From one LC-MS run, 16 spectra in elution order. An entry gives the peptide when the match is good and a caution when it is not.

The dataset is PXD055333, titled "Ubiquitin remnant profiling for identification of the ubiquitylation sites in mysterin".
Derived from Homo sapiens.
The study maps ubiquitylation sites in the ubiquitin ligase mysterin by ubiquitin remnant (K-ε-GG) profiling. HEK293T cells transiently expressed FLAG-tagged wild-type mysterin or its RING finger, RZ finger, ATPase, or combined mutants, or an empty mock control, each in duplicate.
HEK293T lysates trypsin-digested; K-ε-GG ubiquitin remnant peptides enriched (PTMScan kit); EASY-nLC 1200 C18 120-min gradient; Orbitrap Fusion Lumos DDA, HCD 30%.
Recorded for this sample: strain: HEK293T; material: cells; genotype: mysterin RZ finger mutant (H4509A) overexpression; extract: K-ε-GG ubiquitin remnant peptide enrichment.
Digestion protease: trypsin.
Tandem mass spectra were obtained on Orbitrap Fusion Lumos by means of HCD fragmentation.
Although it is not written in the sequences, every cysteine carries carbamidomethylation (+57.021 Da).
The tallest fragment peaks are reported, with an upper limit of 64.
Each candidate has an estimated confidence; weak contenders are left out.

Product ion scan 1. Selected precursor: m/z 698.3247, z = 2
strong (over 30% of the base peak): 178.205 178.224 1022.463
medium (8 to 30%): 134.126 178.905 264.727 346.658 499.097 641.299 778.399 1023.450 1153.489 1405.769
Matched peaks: 778.399 is y8 | 1022.463 is y10 | 1153.489 is y11
Best candidate: K(gg)MDETDASSAVK
Chance of being right: 90%

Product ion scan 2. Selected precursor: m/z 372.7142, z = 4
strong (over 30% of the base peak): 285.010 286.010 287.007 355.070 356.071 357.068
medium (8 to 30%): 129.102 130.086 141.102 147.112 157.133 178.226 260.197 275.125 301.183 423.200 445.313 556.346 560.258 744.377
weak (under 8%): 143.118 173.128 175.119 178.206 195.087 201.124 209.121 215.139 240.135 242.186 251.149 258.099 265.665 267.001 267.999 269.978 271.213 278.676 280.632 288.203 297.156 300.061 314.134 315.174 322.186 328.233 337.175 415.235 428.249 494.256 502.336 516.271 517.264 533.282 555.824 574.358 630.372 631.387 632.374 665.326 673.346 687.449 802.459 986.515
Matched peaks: 129.102 is y1-H2O | 130.086 is y1-NH3 | 147.112 is y1 | 157.133 is a2 | 242.186 is y2-H2O | 260.197 is y2 | 315.174 is b6++ | 322.186 is b3 | 502.336 is y3 | 516.271 is b5 | 631.387 is y4 | 744.377 is b7 | 986.515 is b9
Best candidate: ALHHGIDLEK(gg)IK
Chance of being right: 90%

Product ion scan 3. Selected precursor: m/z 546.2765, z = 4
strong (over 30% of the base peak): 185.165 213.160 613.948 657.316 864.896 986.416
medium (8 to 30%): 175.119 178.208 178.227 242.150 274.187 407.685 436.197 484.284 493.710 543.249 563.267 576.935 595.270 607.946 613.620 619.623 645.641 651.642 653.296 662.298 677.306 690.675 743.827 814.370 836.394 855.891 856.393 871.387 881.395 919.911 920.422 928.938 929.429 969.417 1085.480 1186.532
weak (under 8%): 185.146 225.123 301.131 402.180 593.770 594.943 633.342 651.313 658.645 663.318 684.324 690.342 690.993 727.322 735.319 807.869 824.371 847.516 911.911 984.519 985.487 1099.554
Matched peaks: 175.119 is y1 | 185.165 is a2 | 213.160 is b2 | 274.187 is y2 | 657.316 is y17+++ | 690.342 is y18+++ | 824.371 is y7-NH3 | 1099.554 is b11
Best candidate: LVESADTPKASK(gg)GSYMEVR
Chance of being right: 35%
Other possibilities: LVESADTPK(gg)ASKGSYMEVR [10%]; VNFETTATSTILNINECVR [10%]

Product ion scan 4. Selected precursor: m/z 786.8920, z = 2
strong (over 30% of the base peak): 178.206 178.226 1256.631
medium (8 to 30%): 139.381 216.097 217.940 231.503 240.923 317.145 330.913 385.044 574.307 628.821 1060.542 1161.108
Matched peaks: 216.097 is b2 | 317.145 is b3 | 574.307 is y4 | 628.821 is y9++ | 1256.631 is y9
Best candidate: TNTPVK(gg)EDWNVR
Chance of being right: 90%

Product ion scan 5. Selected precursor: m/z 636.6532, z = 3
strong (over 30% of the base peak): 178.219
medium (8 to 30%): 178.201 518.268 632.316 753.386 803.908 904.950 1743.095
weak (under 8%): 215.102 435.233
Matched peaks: 435.233 is y3 | 632.316 is y10++ | 753.386 is y11++ | 803.908 is y12++
Best candidate: VSDTK(gg)IDSIEDRYPR
Chance of being right: 90%

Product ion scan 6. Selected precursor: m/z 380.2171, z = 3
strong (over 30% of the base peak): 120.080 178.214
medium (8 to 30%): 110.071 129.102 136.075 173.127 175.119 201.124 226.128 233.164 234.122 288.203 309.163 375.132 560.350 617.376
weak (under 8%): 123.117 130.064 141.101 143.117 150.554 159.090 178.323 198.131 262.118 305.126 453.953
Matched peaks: 120.080 is imm F | 175.119 is y1 | 234.122 is a2 | 262.118 is b2 | 288.203 is y2 | 617.376 is y4
Best candidate: NFFLSK(gg)IR
Chance of being right: 98%

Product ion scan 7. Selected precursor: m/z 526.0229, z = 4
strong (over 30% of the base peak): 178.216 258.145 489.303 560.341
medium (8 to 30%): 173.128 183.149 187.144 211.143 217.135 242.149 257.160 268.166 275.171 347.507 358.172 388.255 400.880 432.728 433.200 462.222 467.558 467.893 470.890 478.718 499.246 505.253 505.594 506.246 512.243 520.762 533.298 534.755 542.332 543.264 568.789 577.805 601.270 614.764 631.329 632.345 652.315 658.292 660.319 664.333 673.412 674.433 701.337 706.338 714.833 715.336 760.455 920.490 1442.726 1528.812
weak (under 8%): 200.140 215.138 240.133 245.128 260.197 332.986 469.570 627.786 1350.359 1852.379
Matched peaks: 183.149 is a2 | 211.143 is b2 | 257.160 is y2-H2O | 258.145 is y2-NH3 | 275.171 is y2 | 388.255 is y3 | 489.303 is y4 | 534.755 is b8++ | 542.332 is y5-H2O | 560.341 is y5 | 652.315 is b16+++ | 673.412 is y6 | 714.833 is b11++ | 715.336 is b11++ isotope | 760.455 is y7 | 920.490 is y8
Best candidate: LPFCGHK(gg)NICSLATIQK
Chance of being right: 99%

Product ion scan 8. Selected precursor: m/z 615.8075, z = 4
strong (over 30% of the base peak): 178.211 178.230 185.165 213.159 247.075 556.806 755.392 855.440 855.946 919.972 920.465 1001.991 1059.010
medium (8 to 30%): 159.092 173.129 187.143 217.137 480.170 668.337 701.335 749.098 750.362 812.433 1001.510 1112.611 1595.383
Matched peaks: 185.165 is a2 | 213.159 is b2 | 755.392 is y13++ | 855.440 is y15++ | 855.946 is y15++ isotope | 919.972 is y16++ | 1001.510 is y17++ | 1059.010 is y18++
Best candidate: VIMDYESLEKANHEEVLAAGK(gg)
Chance of being right: 65%
Other possibilities: VIMDYESLEK(gg)ANHEEVLAAGK [25%]

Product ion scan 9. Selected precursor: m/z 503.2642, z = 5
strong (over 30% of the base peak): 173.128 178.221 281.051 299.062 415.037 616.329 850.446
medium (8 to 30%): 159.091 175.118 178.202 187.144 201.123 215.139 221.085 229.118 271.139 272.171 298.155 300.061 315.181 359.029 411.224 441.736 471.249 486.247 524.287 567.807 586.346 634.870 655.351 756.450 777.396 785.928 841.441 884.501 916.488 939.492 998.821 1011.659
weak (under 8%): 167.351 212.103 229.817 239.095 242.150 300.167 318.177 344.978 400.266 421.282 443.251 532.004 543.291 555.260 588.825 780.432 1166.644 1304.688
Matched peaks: 159.091 is imm W | 175.118 is y1 | 272.171 is y2 | 300.167 is b2 | 400.266 is y3 | 411.224 is y10+++ | 486.247 is b3 | 524.287 is y8++ | 567.807 is y9++ | 586.346 is y4 | 616.329 is y10++ | 756.450 is y6 | 884.501 is y7 | 939.492 is b7
Best candidate: GK(gg)WKPPMIDNPSYQGIWKPR
Chance of being right: 98%

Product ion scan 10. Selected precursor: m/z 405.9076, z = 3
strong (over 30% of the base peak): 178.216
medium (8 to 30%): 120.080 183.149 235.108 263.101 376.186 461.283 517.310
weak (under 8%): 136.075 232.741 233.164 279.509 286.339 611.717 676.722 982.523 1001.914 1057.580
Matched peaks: 120.080 is imm F | 235.108 is a2 | 263.101 is b2 | 376.186 is b3 | 517.310 is y4
Best candidate: DFLIPIGK(gg)AK
Chance of being right: 85%
Other possibilities: DFLIPIGKAK(gg) [5%]

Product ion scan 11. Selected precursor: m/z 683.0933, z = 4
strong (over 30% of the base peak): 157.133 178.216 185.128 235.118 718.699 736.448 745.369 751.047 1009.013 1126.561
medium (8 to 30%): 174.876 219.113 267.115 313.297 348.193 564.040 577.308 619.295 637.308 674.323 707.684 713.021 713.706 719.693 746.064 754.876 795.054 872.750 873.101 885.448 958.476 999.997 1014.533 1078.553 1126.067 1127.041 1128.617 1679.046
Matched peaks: 157.133 is a2 | 185.128 is b2 | 235.118 is int PH | 348.193 is b3 | 718.699 is y17+++ | 736.448 is y5 | 751.047 is y18+++ | 754.876 is y12++ | 872.750 is y21+++ | 958.476 is y15++ | 999.997 is y16-H2O++ | 1009.013 is y16++ | 1126.067 is y18++ | 1126.561 is y18++ isotope | 1128.617 is y8
Best candidate: LAYMPHTFFIGDHANMFPHLK(gg)K
Chance of being right: 65%
Other possibilities: LAYMPHTFFIGDHANMFPHLKK(gg) [20%]

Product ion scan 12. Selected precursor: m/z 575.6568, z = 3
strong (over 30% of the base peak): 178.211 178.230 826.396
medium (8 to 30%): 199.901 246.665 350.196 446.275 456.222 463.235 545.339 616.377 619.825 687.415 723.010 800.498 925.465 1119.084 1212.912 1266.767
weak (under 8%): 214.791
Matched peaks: 446.275 is y3 | 545.339 is y4 | 616.377 is y5 | 687.415 is y6 | 800.498 is y7 | 826.396 is b8 | 925.465 is b9
Best candidate: SPVEVAQDVLAAVGK(gg)K
Chance of being right: 90%

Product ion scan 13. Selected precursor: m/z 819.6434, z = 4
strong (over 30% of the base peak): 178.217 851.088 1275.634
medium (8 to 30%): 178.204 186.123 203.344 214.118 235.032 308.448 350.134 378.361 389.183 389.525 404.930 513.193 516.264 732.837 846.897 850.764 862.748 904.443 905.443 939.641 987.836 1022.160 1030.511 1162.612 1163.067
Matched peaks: 186.123 is a2 | 214.118 is b2 | 350.134 is int ADY | 846.897 is y16++ | 850.764 is y22+++ | 1030.511 is y9 | 1163.067 is b20-H2O++ | 1275.634 is y22++
Best candidate: NVADYYPEYK(gg)LLFEGAGSNPGDKTLEDR
Chance of being right: 60%

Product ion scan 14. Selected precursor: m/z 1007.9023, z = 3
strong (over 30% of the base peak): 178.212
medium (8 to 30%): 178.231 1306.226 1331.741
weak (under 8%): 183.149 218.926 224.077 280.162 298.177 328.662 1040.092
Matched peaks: 280.162 is b3-H2O | 298.177 is b3 | 1306.226 is y23++ | 1331.741 is y11
Best candidate: LSPLPSLMVVMPLAQIK(gg)QPMTLGTITK
Chance of being right: 45%
Other possibilities: LSPLPSLMVVMPLAQIKQPMTLGTITK(gg) [10%]

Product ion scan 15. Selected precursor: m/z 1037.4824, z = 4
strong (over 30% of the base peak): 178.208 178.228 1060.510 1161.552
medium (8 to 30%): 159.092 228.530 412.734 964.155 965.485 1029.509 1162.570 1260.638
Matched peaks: 159.092 is imm W | 1060.510 is y8 | 1161.552 is y9 | 1162.570 is y18++ | 1260.638 is y10
Best candidate: EQGPYETYEGSPVSK(gg)GILQYDMWNVTPTDLWDWK
Chance of being right: 60%

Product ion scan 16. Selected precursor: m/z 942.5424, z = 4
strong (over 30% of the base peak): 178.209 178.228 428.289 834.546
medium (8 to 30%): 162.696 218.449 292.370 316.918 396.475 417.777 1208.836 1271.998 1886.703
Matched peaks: 417.777 is y8++ | 428.289 is y4 | 834.546 is y8
Best candidate: VK(gg)PIVAKLIAALSTPSQQVQESVASCLPPLVPAIK
Chance of being right: 30%
Other possibilities: VKPIVAK(gg)LIAALSTPSQQVQESVASCLPPLVPAIK [25%]